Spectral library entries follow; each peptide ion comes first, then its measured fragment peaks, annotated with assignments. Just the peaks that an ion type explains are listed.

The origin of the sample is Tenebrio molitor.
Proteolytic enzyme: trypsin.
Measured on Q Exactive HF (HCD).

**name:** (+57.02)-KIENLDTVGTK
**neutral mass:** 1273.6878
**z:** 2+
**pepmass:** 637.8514
  Ion m/z       int annotation
 1089.579        50       y10
  976.495        81        y9
  958.484        17     y9-18
  847.454        21        y8
  770.403         6        b6
  733.412        10        y7
  629.340         9 precursor-17(2+)
  628.842         6 precursor-18(2+)
  620.326        18        y6
  505.299        26        y5
  404.250        13        y4
  305.182        33        y3
  299.208         8        b2
  282.179         6     b2-17
  281.197         6     b2-18
  271.212        16        a2
  258.143         6  int. TVG
  248.161        10        y2
  186.124       100        b1
  147.113        31        y1
  130.086        14     y1-17
  129.102        35     y1-18
How sure: high, 90%

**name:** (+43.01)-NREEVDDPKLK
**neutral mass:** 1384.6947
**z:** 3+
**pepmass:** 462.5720
  Ion m/z       int annotation
  901.361        22        b7
  884.339        36     b7-17
  715.400        22        y6
  572.242        80        b4
  555.214        33     b4-17
  485.345        77        y4
  443.199        18        b3
  426.175        14     b3-17
  388.291        18        y3
  339.239        19  int. PKL
  260.197        23        y2
  243.176       100    y4(2+)
  226.155        38   int. PK
  158.056        23        b1
  147.113        49        y1
  130.086        44     y1-17
  129.102        98     y1-18
How sure: high, 85%